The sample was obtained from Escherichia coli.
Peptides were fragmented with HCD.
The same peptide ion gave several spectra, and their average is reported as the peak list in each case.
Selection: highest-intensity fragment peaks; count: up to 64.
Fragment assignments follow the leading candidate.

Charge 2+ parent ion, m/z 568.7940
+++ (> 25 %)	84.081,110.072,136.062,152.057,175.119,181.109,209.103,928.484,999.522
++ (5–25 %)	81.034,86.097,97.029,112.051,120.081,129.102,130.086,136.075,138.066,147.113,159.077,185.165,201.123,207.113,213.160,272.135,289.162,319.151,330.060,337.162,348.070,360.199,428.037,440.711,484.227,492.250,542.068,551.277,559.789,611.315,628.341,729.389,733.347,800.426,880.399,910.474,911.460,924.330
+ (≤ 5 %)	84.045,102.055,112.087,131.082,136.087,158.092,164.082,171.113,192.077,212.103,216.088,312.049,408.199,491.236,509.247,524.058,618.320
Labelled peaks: 175.12 y1, 289.16 y2, 628.34 y5, 729.39 y6, 800.43 y7, 928.48 y8, 999.52 y9, 209.10 b2, 337.16 b3, 408.20 b4, 509.25 b5, 360.20 b7^2+, 158.09 y1-NH3, 272.14 y2-NH3, 611.32 y5-NH3, 910.47 y8-H2O, 911.46 y8-NH3, 319.15 b3-H2O, 491.24 b5-H2O, 181.11 a2, 559.79 prec-H2O^2+, 84.05 Imm-E-H2O, 86.10 Imm-L/I, 102.06 Imm-E, 110.07 Imm-H, 112.09 Imm-R-NH3
Interpretation: HAQATPLENR, very strong, 99%
Modifications: none; Elemental formula: C47H77N17O16; Theoretical neutral mass: 1135.5734 Da; Matched intensity: 51%; Bond coverage: 8 of 9; From protein: Glutamate 5-kinase (proB, P0A7B5); Residues: 256-265; Order taken from the database: P6-L7